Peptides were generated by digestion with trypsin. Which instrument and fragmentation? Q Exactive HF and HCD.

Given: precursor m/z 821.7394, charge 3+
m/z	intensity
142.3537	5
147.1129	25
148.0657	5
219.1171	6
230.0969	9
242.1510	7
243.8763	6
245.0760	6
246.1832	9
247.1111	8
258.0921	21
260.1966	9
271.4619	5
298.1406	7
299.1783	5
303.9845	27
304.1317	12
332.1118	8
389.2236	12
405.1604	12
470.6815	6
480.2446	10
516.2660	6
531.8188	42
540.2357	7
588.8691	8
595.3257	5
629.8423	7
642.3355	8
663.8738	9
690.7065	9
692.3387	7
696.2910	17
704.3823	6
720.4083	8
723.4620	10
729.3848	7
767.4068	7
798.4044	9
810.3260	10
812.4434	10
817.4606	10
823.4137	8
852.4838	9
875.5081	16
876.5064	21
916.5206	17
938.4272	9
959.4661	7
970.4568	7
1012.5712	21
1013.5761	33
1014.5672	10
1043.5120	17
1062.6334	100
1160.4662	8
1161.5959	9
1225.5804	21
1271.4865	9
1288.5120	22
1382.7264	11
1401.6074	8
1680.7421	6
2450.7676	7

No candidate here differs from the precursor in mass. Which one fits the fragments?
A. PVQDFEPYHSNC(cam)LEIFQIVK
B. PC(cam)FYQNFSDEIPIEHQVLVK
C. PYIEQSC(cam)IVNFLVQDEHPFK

B fits best.

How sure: 0.99
Peak identities:
m/z 147.1129: y1
m/z 246.1832: y2
m/z 723.4620: y6
m/z 852.4838: y7
m/z 1062.6334: y9
m/z 531.8188: y9++
m/z 258.0921: b2
m/z 405.1604: b3
m/z 696.2910: b5
m/z 810.3260: b6
m/z 1288.5120: b10
m/z 1271.4865: b10-NH3
m/z 230.0969: a2
m/z 332.1118: int. SDE